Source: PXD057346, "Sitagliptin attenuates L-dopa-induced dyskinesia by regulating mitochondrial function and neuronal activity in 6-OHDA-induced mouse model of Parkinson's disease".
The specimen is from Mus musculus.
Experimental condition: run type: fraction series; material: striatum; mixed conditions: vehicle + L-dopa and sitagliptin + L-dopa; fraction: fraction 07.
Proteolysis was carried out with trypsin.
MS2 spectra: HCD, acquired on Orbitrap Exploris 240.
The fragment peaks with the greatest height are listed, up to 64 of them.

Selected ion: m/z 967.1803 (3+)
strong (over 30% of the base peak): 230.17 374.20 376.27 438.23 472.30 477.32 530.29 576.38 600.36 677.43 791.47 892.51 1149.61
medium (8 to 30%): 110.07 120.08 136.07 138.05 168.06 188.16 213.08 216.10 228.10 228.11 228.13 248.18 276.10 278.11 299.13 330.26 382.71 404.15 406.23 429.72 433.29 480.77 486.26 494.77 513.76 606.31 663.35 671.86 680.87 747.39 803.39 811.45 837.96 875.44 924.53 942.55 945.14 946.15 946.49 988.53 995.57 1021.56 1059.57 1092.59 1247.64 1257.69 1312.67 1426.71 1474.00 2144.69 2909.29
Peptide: K(tmt)NQM(ox)QIASTLLNYGAETNTVTK(tmt) [highly likely, 85%] / (tmt)-KNQM(ox)QIASTLLNYGAETNTVTK(tmt) [less likely, 15%]
Positional isomers that this scan does not fully resolve.
Elemental formula: C119[13C]8H213N31[15N]2O41S | Share of listed intensity explained: 75% | Cleavages seen: 19 of 21 | Protein: Ankyrin-2 (Ank2, Q8C8R3) | Organism: Mus musculus | Precursor neutral mass: 2898.519 Da
Assignments, assuming the first: y1 376.27; y2 477.32; y3 576.38; y4 677.43; y5 791.47; y6 892.51; y7 1021.56; y8 1092.59; y9 1149.61; y10 1312.67; y11 1426.71; b2 472.30; b3 600.36; b4 747.39; b4++ 374.20; b5 875.44; b5++ 438.23; b6 988.53; b6++ 494.77; b7 1059.57; b7++ 530.29; b9 1247.64; b10++ 680.87; b5-CH4SO 811.45; b5-NH3++ 429.72; b6-CH4SO 924.53; b6-NH3++ 486.26; b7-CH4SO 995.57; b10-H2O++ 671.86; a1 330.26; int(TN) 216.10; int(LN) 228.13; int(QM(ox)) 276.10; int(NY) 278.11; int(QM(ox)Q) 404.15; imm Y 136.07; whole tag 230.17